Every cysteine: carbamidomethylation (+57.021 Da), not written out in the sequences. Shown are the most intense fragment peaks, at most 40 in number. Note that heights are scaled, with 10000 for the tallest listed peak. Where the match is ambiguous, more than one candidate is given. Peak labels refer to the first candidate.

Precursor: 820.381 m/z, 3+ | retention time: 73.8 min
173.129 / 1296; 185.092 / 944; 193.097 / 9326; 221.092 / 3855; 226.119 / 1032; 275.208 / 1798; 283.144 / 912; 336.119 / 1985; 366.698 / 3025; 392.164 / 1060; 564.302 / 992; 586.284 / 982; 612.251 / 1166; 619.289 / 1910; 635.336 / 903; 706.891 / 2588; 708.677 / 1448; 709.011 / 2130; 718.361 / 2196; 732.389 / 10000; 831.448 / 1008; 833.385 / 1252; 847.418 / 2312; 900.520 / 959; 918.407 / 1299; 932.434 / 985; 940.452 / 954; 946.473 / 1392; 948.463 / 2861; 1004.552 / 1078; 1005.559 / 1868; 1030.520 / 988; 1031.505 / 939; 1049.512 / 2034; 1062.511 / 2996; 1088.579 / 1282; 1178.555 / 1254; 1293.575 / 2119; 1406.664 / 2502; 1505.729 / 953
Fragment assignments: 275.208 [y2], 564.302 [y5], 635.336 [y6], 732.389 [y7], 366.698 [y7++], 847.418 [y8], 948.463 [y9], 1049.512 [y10], 1178.555 [y11], 1293.575 [y12], 1406.664 [y13], 1505.729 [y14], 940.452 [y17++], 1062.511 [y19++], 708.677 [y19+++], 221.092 [b2], 336.119 [b3], 1031.505 [y10-H2O], 1030.520 [y19-CH4SO++], 193.097 [a2], 392.164 [PFM(ox) internal], 586.284 [PASSDK internal], 619.289 [PFM(ox)NL internal], 718.361 [PFM(ox)NLV internal], 709.011 [y19+++ M+1]
Assignment: GYDPFM(ox)NLVLDETTDPASSDKK, very strong
Intensity explained: 76%
Cleavages seen: 14 of 21
Species: Ectocarpus siliculosus
Residues the ladder does not order: G1-Y2, P4-F5, M6-L8, S18-D20

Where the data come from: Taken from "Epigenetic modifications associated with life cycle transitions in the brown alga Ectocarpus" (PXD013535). The sample comes from Ectocarpus siliculosus. Sample details: strain: Ec32; material: histones from isolated nuclei; extract: acid-extracted histones, SDS-PAGE gel band, protease digest. The proteins underwent trypsin digestion. The fragmentation method was HCD, and the measurements were made on Q Exactive HF-X.